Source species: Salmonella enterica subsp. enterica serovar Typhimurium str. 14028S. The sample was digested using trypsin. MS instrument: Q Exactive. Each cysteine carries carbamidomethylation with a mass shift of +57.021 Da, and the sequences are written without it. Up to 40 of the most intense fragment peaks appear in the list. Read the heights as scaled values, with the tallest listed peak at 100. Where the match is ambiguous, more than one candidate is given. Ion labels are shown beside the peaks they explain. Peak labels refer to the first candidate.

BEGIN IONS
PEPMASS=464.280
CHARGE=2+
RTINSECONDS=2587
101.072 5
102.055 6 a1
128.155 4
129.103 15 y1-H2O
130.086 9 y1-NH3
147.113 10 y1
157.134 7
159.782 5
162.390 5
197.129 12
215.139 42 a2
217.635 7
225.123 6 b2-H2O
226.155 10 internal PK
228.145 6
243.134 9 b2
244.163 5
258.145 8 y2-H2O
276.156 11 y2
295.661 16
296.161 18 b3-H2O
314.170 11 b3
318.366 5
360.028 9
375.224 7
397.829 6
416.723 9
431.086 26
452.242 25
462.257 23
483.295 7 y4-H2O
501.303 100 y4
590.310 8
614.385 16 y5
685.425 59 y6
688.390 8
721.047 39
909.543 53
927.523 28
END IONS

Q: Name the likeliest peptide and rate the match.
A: ELALPKEK
Match confidence: 99%

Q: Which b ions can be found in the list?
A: b2 and b3.

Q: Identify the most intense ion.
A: You are looking at y4 at m/z 501.303, which corresponds to the last 4 residues (PKEK), charge 1+.